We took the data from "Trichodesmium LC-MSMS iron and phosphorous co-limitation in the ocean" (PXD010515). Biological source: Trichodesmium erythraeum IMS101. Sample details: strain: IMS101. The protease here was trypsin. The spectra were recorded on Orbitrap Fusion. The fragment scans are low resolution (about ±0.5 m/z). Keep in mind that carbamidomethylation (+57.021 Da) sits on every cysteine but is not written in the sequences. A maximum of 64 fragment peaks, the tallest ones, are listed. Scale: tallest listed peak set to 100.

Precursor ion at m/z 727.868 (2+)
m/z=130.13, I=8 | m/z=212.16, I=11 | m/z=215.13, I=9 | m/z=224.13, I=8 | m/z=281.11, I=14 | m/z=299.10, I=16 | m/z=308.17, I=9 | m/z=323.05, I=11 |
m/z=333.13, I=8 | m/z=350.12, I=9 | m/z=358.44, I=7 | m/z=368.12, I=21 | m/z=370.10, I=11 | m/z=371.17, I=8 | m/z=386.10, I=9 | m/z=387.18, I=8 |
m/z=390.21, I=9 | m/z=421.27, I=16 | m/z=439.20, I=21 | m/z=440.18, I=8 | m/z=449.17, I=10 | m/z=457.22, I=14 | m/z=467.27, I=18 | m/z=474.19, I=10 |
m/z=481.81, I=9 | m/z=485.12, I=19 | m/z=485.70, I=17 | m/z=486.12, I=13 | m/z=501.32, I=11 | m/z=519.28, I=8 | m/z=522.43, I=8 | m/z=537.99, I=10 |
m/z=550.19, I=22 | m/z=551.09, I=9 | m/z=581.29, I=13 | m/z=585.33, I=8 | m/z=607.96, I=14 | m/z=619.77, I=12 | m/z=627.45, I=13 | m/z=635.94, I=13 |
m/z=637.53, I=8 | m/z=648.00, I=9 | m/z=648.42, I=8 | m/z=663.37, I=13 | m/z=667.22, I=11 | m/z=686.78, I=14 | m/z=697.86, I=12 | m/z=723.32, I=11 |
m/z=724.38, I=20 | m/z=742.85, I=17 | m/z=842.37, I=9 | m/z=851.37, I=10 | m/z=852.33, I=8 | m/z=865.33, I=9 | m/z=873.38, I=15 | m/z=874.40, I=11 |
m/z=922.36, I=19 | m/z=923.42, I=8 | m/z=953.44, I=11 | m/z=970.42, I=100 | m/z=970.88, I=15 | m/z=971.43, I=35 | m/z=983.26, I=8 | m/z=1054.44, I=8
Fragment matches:
mz,ion
970.42,y8+
550.19,y4+
368.12,b5-H2O+
485.12,b6+
467.27,b6-H2O+
485.70,y8++
299.10,b4+
873.38,y7+
281.11,b4-H2O+
457.22,a6+
663.37,y5+
635.94,y12++
953.44,y8-NH3+
386.10,b5+
551.09,y4+ 13C
390.21,y3+
224.13,b3-H2O+
130.13,y1-NH3+
Proposed sequence: SPGGSVPPIICNEK
Match probability: 99%
Other candidates: n/a
Modified residues: only the fixed ones
Backbone bonds with an ion: 8 of 13
Residues whose order the peaks leave open: S1-P2, P8-I9, N12-K14